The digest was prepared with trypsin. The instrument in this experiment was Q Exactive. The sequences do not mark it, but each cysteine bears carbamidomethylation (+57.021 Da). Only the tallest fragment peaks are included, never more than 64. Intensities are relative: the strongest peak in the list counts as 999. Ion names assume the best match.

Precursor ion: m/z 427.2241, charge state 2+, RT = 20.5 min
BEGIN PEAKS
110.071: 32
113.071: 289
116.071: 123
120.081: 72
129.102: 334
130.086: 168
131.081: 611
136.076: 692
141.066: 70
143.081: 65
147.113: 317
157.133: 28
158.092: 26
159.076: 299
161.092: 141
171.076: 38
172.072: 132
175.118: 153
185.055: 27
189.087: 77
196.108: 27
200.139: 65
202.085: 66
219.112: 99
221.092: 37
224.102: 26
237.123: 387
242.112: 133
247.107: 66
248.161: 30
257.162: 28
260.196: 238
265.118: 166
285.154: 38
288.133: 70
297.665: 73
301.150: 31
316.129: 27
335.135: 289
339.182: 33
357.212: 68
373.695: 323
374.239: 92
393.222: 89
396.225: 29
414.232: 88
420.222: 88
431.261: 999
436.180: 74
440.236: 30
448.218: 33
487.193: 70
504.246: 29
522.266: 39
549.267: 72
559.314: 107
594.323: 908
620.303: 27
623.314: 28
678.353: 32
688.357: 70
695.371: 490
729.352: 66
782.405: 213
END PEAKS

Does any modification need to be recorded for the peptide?
Negative.

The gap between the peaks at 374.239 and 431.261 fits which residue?
The gap comes to 57.022. The residue that fits is glycine (G), residue mass 57.021.

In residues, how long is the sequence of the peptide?
8 residues.

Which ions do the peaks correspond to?
* 147.113 = y(1)
* 260.196 = y(2)
* 374.239 = y(3)
* 431.261 = y(4)
* 594.323 = y(5)
* 297.665 = y(5)++
* 695.371 = y(6)
* 782.405 = y(7)
* 159.076 = b(2)
* 129.102 = y(1)-H2O
* 130.086 = y(1)-NH3
* 357.212 = y(3)-NH3
* 414.232 = y(4)-NH3
* 339.182 = y(6)-H2O++
* 141.066 = b(2)-H2O
* 242.112 = b(3)-H2O
* 131.081 = a(2)
* 161.092 = internal ST-CO
* 171.076 = internal ST-H2O
* 172.072 = internal GN
* 189.087 = internal ST
* 221.092 = internal YG
* 237.123 = internal TY-CO
* 247.107 = internal TY-H2O
* 265.118 = internal TY
* 285.154 = internal GNL
* 335.135 = internal YGN
* 436.180 = internal TYGN
* 448.218 = internal YGNL
* 136.076 = imm(Y)

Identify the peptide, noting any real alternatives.
1. ASTYGNLK (confident, 99%)